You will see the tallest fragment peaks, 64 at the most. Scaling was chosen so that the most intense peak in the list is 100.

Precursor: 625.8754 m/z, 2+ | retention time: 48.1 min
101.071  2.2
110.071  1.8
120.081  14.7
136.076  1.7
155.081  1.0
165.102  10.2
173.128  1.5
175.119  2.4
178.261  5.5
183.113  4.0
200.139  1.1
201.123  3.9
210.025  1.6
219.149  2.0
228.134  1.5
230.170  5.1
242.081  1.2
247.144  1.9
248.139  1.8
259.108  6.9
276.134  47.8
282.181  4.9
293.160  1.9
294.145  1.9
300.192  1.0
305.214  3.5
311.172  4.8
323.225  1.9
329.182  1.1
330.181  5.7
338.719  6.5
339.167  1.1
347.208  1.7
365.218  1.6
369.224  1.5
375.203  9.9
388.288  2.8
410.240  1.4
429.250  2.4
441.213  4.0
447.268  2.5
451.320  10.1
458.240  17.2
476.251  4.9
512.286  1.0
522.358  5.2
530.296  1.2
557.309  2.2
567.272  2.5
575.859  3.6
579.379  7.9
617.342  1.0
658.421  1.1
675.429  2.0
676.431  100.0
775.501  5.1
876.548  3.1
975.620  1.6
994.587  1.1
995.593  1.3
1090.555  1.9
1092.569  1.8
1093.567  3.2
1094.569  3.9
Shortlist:
  FQVTVPGAK(tmtpro) [99%]
PTMs: a TMTpro tag on K9
Formula: C52[13C]7H96N12[15N]2O15
Calculated mass: 1249.7355 Da
Precursor mass error: +0.6 ppm
Explained intensity: 76%
Protein: AHNAK nucleoprotein (Ahnak, E9Q616)
Stretches of unproven order: F1-Q2
Peak identities:
101.071  2.2 <immonium Q>
110.071  1.8 <?>
120.081  14.7 <immonium F>
136.076  1.7 <?>
155.081  1.0 <int(PG)>
165.102  10.2 <?>
173.128  1.5 <int(VT-CO)>
175.119  2.4 <?>
178.261  5.5 <?>
183.113  4.0 <int(VT-H2O)>
200.139  1.1 <int(QV-CO)>
201.123  3.9 <int(VT)>
210.025  1.6 <?>
219.149  2.0 <?>
228.134  1.5 <int(QV)>
230.170  5.1 <?>
242.081  1.2 <?>
247.144  1.9 <?>
248.139  1.8 <a2>
259.108  6.9 <b2-NH3>
276.134  47.8 <b2>
282.181  4.9 <int(VTV-H2O)>
293.160  1.9 <?>
294.145  1.9 <?>
300.192  1.0 <int(VTV)>
305.214  3.5 <cleaved tag>
311.172  4.8 <int(QVT-H2O)>
323.225  1.9 <?>
329.182  1.1 <int(QVT)>
330.181  5.7 <?>
338.719  6.5 <y4^2+>
339.167  1.1 <?>
347.208  1.7 <a3>
365.218  1.6 <?>
369.224  1.5 <?>
375.203  9.9 <b3>
388.288  2.8 <?>
410.240  1.4 <?>
429.250  2.4 <?>
441.213  4.0 <?>
447.268  2.5 <?>
451.320  10.1 <y1>
458.240  17.2 <b4-H2O>
476.251  4.9 <b4>
512.286  1.0 <?>
522.358  5.2 <y2>
530.296  1.2 <?>
557.309  2.2 <b5-H2O>
567.272  2.5 <?>
575.859  3.6 <?>
579.379  7.9 <y3>
617.342  1.0 <?>
658.421  1.1 <y4-H2O>
675.429  2.0 <?>
676.431  100.0 <y4>
775.501  5.1 <y5>
876.548  3.1 <y6>
975.620  1.6 <y7>
994.587  1.1 <?>
995.593  1.3 <?>
1090.555  1.9 <?>
1092.569  1.8 <?>
1093.567  3.2 <?>
1094.569  3.9 <?>

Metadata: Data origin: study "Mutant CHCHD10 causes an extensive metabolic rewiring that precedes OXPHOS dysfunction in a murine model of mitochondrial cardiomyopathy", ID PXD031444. Organism: Mus musculus. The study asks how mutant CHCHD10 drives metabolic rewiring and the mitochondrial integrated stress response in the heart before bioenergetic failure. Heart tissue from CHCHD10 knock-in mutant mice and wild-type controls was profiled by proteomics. The sample: material: heart. For digestion, trypsin was used. Peptides were fragmented with HCD and the spectra were recorded on Orbitrap Fusion Lumos.